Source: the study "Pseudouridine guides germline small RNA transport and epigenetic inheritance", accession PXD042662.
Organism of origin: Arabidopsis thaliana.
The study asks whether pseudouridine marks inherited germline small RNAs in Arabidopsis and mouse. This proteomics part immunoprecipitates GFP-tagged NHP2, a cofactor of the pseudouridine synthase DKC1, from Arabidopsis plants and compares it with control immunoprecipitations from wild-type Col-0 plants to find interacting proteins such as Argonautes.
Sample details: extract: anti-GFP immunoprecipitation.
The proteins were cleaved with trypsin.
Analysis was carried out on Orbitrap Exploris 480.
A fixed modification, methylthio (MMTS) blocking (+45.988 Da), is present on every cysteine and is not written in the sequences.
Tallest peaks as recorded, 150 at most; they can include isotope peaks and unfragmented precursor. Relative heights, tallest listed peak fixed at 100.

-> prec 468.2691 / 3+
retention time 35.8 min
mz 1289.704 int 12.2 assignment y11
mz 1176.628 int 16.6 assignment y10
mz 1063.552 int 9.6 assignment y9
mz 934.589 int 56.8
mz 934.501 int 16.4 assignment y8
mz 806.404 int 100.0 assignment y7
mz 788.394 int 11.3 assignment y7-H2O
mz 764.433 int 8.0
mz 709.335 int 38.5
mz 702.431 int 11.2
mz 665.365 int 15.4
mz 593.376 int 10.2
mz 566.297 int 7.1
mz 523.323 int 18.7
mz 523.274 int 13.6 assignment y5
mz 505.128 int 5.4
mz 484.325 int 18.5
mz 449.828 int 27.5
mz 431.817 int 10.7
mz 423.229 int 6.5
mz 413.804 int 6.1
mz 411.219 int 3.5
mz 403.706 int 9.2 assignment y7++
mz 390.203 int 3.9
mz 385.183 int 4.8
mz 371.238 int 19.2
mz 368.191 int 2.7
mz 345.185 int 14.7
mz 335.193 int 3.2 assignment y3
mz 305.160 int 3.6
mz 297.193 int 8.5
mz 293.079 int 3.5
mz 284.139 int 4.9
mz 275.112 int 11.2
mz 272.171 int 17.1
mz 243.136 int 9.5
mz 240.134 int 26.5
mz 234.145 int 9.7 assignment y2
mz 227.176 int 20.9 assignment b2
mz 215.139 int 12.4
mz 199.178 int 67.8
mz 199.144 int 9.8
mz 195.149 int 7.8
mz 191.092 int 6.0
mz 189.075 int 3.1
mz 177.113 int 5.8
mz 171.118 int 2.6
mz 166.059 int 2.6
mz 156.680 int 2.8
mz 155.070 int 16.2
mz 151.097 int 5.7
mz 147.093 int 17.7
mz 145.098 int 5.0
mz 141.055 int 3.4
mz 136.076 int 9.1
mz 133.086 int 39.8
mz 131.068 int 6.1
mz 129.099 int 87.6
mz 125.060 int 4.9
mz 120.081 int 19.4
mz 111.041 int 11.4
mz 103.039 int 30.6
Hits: {"ILLEKPWTSTSK": 0.99}
Mods: none; Observed mass: 1401.785 Da; Stretches of unproven order: P6-W7, T8-S9, S11-K12